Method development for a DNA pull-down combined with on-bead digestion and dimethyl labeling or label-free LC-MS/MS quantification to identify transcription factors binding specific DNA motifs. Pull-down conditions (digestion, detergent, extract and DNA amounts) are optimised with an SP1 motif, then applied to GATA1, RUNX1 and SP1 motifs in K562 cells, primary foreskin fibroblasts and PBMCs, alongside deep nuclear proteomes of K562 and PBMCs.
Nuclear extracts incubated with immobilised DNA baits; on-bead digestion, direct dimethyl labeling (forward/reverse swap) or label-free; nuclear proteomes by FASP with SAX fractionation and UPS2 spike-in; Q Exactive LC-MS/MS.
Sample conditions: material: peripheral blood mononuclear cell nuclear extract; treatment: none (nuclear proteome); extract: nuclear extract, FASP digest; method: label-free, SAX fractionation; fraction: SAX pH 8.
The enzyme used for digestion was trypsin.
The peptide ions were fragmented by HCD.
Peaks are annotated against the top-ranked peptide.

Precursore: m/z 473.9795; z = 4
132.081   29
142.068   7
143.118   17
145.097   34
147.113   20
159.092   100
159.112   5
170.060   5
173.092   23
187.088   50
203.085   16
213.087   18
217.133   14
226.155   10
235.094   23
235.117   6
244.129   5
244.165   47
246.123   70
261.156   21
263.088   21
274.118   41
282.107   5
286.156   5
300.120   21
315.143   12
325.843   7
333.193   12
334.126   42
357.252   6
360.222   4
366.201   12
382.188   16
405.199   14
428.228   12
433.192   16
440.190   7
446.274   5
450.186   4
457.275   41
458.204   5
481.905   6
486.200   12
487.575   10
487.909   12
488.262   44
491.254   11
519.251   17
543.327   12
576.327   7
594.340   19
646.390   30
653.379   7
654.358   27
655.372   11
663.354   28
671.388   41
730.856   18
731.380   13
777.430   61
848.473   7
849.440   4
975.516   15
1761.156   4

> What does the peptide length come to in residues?
16 amino acid residues.

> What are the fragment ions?
147.11 -> y1 | 159.09 -> imm(W) | 235.09 -> a2 | 244.13 -> y2-NH3 | 261.16 -> y2 | 263.09 -> b2 | 282.11 -> PDS-H2O internal | 300.12 -> PDS internal | 325.84 -> y8+++ | 334.13 -> b3 | 360.22 -> y3 | 366.20 -> y6++ | 382.19 -> PFH internal | 405.20 -> a4 | 433.19 -> b4 | 457.28 -> y4 | 486.20 -> PDSW internal | 487.58 -> y12+++ | 487.91 -> y12+++ iso1 | 488.26 -> y8++ | 594.34 -> y5 | 730.86 -> y12++ | 975.52 -> y8

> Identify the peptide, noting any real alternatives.
MMAVPDSWPFHHPVNK, 99%

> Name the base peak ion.
Peak m/z 159.092 -> imm(W): the immonium ion of tryptophan.

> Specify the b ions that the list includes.
b2, b3 and b4.

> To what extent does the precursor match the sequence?
That is an error of +1.4 ppm, since the calculated m/z is 473.9788.

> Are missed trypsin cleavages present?
Zero missed sites.